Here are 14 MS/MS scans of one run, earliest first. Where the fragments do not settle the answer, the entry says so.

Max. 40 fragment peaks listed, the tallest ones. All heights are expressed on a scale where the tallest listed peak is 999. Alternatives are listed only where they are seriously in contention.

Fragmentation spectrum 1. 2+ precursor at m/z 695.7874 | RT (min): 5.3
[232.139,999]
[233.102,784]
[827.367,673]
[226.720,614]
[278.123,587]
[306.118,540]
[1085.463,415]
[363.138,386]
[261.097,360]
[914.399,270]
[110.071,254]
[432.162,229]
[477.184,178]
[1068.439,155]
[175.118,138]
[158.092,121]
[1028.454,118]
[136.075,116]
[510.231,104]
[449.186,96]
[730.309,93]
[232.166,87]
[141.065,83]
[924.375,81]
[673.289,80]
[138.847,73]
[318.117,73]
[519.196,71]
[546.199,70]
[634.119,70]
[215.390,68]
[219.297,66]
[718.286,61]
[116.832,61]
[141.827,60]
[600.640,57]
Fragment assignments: -
Likeliest peptide: unassigned

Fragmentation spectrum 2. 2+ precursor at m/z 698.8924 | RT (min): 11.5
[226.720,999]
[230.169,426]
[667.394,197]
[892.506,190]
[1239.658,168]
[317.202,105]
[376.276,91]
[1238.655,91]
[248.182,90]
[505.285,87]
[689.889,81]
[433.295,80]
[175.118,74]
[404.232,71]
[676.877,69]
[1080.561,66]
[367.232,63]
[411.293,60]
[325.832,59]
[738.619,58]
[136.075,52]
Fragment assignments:
230.169  intact tag
317.202  b1
376.276  y1
404.232  b2
433.295  y2
505.285  b3
667.394  y4
689.889  prec-H2O^2+
892.506  y6
Likeliest peptide: (tmt)-SSTPQSFGK(tmt)
Probability correct: 0.95
Matched intensity: 42%; Residues whose order the peaks leave open: P4-Q5, S6-F7

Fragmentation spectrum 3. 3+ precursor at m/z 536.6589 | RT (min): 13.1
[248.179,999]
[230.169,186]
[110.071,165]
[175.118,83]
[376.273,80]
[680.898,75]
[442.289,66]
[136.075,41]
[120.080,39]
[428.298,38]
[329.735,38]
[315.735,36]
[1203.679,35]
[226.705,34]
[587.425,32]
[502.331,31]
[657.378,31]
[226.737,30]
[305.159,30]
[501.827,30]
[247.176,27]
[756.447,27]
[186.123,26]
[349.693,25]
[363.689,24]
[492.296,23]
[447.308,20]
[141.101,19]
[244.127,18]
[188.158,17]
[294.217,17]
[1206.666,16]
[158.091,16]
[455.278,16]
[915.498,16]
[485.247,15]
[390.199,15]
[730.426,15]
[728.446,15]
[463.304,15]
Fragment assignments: -
Likeliest peptide: no confident match

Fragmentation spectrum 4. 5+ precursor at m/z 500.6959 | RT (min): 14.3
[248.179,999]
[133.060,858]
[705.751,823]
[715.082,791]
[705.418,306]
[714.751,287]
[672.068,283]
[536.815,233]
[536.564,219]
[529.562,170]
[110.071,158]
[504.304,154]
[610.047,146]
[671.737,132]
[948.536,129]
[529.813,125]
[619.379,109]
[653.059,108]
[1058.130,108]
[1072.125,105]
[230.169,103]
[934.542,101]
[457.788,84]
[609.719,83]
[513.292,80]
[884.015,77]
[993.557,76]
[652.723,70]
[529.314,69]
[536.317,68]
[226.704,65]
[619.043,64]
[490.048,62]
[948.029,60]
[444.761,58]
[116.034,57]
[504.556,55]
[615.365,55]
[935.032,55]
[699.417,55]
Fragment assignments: -
Likeliest peptide: no peptide assigned

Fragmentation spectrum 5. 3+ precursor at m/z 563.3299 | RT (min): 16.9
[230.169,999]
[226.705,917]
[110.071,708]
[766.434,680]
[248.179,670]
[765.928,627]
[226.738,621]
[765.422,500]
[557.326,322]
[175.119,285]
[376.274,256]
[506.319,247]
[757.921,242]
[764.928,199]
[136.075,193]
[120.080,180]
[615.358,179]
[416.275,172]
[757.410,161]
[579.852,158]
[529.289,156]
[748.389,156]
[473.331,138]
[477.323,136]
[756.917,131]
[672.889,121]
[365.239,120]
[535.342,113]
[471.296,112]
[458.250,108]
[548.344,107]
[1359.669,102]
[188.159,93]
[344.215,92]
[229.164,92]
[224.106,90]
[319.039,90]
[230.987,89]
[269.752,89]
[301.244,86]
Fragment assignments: -
Likeliest peptide: no confident match

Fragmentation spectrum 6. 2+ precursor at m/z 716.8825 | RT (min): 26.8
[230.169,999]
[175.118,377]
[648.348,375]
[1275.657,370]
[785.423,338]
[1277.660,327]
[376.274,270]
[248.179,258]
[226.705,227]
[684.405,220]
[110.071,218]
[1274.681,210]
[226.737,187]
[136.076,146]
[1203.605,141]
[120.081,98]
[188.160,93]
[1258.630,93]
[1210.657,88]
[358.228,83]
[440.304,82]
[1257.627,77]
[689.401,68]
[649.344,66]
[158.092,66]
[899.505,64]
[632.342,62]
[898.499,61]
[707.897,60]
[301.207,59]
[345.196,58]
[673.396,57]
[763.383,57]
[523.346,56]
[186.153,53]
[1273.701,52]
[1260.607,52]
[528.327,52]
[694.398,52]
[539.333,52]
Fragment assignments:
158.092  y1-NH3
175.118  y1
230.169  intact tag
440.304  b2
523.346  b3-H2O
648.348  y5
649.344  y5 isotope
707.897  prec-H2O^2+
763.383  y6
785.423  b5
898.499  b6
899.505  b6 isotope
1258.630  b9
Likeliest peptide: (tmt)-PLTEDIC(cam)SLR
Probability correct: 0.90
Matched intensity: 43%; Residues whose order the peaks leave open: P1-L2, T3-E4, C7-L9

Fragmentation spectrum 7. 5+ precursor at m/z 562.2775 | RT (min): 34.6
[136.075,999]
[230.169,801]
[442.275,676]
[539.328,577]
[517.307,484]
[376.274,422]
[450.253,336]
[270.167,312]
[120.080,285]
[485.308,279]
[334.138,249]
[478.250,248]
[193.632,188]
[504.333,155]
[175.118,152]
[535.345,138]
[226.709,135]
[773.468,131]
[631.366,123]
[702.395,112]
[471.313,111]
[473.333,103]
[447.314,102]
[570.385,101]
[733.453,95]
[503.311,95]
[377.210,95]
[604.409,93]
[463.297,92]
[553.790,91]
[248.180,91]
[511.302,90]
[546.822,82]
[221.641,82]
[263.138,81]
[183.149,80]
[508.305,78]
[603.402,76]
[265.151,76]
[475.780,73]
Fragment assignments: -
Likeliest peptide: not identified

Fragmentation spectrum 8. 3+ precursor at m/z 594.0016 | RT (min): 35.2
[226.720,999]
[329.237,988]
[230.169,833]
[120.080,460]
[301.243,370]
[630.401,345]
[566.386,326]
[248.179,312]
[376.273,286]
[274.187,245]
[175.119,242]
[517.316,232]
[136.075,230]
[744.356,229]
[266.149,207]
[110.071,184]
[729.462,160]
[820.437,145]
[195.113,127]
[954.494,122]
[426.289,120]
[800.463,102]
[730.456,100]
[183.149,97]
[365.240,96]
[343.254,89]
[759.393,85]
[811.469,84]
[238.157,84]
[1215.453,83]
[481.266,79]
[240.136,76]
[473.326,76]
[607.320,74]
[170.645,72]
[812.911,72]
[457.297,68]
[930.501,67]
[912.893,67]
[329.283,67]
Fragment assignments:
175.119  y1
195.113  y3^2+
230.169  intact tag
274.187  y2
301.243  a1
329.237  b1
517.316  b3
630.401  b4
729.462  b5
730.456  b5 isotope
744.356  y6
954.494  y8
Likeliest peptide: (tmt)-VSTLVPPLPEEDVR
Probability correct: 0.95
Matched intensity: 46%; Residues whose order the peaks leave open: S2-T3, P7-L8, P9-E11

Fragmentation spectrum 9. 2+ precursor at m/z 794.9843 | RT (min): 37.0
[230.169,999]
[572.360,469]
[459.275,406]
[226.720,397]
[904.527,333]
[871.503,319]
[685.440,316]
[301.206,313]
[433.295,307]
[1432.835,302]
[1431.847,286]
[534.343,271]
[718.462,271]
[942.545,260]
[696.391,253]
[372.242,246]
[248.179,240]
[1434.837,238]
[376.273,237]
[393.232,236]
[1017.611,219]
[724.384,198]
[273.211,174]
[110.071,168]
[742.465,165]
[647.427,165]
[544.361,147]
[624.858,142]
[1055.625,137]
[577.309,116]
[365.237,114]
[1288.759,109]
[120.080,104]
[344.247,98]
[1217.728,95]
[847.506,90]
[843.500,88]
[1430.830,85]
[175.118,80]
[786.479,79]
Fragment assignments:
230.169  intact tag
273.211  a1
301.206  b1
344.247  a2
372.242  b2
376.273  y1
459.275  b3
544.361  a4
572.360  b4
786.479  prec-NH3^2+
843.500  b7
1017.611  y7
1217.728  y9
1288.759  y10
Likeliest peptide: (tmt)-AASISALEQLK(tmt)
Probability correct: 0.95
Matched intensity: 40%; Residues whose order the peaks leave open: S5-L7, E8-L10

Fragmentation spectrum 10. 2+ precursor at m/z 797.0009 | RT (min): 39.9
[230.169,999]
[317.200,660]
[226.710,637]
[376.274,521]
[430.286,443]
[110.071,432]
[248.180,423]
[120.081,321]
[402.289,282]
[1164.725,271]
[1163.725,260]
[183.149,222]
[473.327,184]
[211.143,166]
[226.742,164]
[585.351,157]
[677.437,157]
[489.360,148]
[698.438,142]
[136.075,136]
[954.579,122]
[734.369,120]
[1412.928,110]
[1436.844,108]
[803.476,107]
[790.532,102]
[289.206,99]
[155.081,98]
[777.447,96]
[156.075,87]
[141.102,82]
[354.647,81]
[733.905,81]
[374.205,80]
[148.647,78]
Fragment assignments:
136.075  immonium Y
230.169  intact tag
289.206  a1
317.200  b1
374.205  internal PIY
376.274  y1
402.289  a2
430.286  b2
489.360  y2
677.437  y4
790.532  y5
803.476  b5
1163.725  y8
1164.725  y8 isotope
Likeliest peptide: (tmt)-SIPIYISTLK(tmt)
Probability correct: 0.95
Matched intensity: 52%; Residues whose order the peaks leave open: P3-Y5, S7-T8

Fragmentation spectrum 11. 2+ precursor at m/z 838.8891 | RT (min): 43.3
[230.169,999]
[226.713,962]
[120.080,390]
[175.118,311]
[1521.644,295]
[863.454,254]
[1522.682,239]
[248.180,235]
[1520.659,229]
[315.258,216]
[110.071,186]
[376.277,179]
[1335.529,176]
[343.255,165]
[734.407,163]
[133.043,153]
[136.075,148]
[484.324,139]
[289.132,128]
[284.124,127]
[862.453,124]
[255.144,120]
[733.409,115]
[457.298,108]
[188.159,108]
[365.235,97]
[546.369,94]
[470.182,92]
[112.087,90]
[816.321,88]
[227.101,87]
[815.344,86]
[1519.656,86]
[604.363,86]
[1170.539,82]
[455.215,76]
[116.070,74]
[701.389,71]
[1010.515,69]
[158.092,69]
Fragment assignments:
112.087  immonium R-NH3
120.080  immonium F
133.043  immonium C(cam)
158.092  y1-NH3
175.118  y1
230.169  intact tag
289.132  y2-NH3
315.258  a1
343.255  b1
457.298  b2
604.363  b3
733.409  b4
815.344  y6
862.453  b5
Likeliest peptide: (tmt)-INFEEFC(cam)AMMR
Probability correct: 0.95
Matched intensity: 40%; Residues whose order the peaks leave open: F6-M10

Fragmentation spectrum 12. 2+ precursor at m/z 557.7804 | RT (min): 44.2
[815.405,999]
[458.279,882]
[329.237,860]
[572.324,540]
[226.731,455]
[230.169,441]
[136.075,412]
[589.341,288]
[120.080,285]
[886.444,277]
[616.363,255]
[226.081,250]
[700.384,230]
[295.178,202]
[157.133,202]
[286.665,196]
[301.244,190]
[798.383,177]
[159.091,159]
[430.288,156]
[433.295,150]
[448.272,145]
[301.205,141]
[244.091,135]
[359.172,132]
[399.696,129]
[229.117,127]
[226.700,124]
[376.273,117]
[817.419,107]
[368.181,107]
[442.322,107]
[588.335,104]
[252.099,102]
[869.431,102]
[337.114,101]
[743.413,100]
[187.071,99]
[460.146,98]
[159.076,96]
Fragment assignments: -
Likeliest peptide: not identified

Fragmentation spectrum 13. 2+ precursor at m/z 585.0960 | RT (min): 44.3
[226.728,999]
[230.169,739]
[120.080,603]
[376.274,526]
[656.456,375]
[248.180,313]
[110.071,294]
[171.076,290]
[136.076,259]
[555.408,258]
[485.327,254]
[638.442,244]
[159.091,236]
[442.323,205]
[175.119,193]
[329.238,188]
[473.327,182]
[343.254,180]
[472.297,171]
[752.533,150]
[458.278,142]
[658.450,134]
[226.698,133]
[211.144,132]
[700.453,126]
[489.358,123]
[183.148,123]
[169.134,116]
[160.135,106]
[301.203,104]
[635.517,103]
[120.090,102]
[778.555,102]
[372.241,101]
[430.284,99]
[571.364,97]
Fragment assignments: -
Likeliest peptide: unknown

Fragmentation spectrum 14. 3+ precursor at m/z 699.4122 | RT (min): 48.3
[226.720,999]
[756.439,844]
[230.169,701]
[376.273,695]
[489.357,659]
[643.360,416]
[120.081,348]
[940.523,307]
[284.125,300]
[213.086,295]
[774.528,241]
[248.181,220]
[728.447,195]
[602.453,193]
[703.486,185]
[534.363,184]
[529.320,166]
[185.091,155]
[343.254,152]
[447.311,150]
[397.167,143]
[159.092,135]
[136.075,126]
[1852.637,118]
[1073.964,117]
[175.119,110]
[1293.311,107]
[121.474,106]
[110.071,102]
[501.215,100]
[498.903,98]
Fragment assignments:
185.091  internal PS
213.086  internal PD
230.169  intact tag
284.125  internal PDA
343.254  b1
376.273  y1
397.167  internal PSPD
489.357  y2
529.320  b3
602.453  y3
643.360  b4
703.486  y4
728.447  a5
756.439  b5
774.528  y5
940.523  b7
Likeliest peptide: (tmt)-IADNLPSPDAVATLLK(tmt)
Probability correct: 0.99
Matched intensity: 65%; Residues whose order the peaks leave open: A2-D3, P6-S7, P8-V11

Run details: The sample was obtained from Arabidopsis thaliana. Conditions of this sample: material: whole seedlings. The digesting enzyme was trypsin. The instrument in this experiment was Q Exactive; ions were fragmented by HCD.